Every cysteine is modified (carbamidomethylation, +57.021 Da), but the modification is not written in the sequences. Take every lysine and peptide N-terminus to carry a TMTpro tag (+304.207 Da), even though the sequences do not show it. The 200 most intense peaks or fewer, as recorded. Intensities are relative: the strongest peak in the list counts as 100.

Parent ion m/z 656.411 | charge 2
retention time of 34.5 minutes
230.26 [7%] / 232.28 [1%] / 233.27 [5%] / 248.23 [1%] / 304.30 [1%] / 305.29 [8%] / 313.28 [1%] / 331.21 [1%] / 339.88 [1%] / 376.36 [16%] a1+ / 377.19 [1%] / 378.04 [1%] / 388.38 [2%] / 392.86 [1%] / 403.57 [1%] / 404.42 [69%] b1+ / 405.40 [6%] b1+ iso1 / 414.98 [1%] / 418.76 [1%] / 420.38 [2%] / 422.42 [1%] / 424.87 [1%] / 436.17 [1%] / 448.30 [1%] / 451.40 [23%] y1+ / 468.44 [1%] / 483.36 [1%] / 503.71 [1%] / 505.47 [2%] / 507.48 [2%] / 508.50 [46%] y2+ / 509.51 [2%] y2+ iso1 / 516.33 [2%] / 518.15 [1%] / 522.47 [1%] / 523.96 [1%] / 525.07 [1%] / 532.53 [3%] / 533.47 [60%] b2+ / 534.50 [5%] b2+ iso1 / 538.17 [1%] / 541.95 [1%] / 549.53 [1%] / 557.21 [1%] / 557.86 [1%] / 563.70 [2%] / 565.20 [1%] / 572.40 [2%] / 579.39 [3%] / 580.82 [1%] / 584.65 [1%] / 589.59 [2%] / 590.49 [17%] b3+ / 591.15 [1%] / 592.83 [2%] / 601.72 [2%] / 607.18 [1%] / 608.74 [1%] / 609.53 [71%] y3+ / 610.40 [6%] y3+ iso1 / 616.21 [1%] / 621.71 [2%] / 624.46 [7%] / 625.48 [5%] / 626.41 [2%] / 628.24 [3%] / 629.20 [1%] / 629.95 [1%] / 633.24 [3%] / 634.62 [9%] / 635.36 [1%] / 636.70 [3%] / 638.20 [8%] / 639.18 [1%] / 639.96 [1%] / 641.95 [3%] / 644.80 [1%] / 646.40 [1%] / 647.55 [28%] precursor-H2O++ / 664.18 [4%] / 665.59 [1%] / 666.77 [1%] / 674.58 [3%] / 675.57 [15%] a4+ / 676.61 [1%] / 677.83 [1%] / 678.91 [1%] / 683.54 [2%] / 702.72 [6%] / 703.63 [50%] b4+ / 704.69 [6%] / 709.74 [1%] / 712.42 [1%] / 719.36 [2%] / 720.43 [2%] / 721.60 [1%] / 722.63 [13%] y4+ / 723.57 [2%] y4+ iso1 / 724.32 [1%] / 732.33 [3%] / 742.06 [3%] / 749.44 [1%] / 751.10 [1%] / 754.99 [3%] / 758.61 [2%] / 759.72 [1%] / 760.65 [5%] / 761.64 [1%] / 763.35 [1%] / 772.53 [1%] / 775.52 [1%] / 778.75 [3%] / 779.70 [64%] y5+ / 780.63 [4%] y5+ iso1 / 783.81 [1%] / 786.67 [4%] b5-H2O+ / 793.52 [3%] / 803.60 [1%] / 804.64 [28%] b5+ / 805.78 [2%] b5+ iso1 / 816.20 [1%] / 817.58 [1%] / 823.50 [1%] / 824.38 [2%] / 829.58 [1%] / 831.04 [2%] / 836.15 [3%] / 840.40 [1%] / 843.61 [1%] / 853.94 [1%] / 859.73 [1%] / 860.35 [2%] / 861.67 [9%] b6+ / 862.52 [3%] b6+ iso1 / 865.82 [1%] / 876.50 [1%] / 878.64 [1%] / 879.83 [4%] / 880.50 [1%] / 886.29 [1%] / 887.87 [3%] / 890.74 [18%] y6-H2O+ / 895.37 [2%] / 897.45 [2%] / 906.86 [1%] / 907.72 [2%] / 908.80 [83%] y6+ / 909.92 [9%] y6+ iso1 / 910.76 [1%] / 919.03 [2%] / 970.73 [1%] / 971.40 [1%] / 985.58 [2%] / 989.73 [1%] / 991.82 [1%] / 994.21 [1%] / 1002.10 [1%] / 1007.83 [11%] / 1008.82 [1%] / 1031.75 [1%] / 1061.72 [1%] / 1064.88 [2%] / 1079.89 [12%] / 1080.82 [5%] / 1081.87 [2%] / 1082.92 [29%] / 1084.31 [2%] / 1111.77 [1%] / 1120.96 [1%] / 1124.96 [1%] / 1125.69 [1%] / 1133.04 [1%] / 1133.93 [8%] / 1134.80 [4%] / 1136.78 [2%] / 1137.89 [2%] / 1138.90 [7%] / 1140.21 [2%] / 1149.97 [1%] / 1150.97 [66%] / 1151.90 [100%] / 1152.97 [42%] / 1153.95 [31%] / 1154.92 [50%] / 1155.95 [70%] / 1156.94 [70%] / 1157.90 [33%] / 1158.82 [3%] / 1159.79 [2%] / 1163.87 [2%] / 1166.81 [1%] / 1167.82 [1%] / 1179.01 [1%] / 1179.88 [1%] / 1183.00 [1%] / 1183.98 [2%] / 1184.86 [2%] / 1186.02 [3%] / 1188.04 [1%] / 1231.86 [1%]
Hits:
#1 VEGITGK - almost certain, 99%
Molecular formula: C46[13C]14H104N10[15N]4O17 | Explained intensity: 45% | Bond coverage: 6 of 6 | Species: Homo sapiens | Residues whose order the peaks leave open: none

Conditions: Sample species: Homo sapiens. Sample conditions: strain: Ramos; material: cells. enzyme=trypsin. Fragmentation used: CID. Fragments were measured at unit resolution, so match them within 0.5 m/z.